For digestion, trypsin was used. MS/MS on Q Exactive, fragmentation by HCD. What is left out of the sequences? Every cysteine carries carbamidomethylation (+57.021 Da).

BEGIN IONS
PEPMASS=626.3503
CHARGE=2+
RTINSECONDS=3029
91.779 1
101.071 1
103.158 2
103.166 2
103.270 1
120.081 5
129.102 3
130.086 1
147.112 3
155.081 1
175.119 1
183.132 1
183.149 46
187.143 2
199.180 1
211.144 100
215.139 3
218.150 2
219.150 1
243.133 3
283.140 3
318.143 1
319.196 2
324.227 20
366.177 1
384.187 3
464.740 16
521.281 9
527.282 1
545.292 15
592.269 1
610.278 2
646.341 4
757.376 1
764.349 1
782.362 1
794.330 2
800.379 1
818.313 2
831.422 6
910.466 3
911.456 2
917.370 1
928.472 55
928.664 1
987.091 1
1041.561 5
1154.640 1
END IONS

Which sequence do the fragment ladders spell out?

In neutral form, the 2+ precursor at m/z 626.3503 has a mass of 1250.686 Da.

Series: y; read from: C-terminus; start: water plus a proton (19.018):
y1 147.112: +128.094 = K
y2 218.150: +71.038 = A
y3 319.196: +101.046 = T
y5 545.292: +226.096 = a gap that may be E + P (this step gives no order)
y6 646.341: +101.049 = T
y8 831.422: +185.081 = a gap that may be A + N, or G + Q (this step gives no order)
y9 928.472: +97.050 = P
y10 1041.561: +113.089 = L/I
y11 1154.640: +113.079 = L/I
Mass difference, last y ion to MH+: 97.05 = P

From a start of one proton (1.007), the b ions read from the N-terminal end:
b2 211.144: +210.137 = a gap that may be L/I + P (this step gives no order)
b3 324.227: +113.083 = L/I

These singly charged ions give only part of the sequence: PLLP[185.081 Da]T[226.096 Da]TAK. L = Leu or Ile.

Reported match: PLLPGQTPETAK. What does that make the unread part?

GQ weighs 185.080, for the gap of 185.081.
PE weighs 226.095, for the gap of 226.096.
Peptide mass: 1250.687 Da (calculated).

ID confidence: confident, 99%
Annotation: 211.144 [b2], 928.472 [y9], 183.149 [a2], 324.227 [b3], 464.740 [y9++], 545.292 [y5], 521.281 [y10++], 831.422 [y8], 1041.561 [y10], 646.341 [y6], 910.466 [y9-H2O], 147.112 [y1], 283.140 [internal PGQ], 129.102 [y1-H2O], 384.187 [internal PGQT], 319.196 [y3], 610.278 [internal PGQTPE], 218.150 [y2], 1154.640 [y11], 130.086 [y1-NH3], 101.071 [Imm-Q], 155.081 [internal PG], 757.376 [y7-NH3], 527.282 [y5-H2O]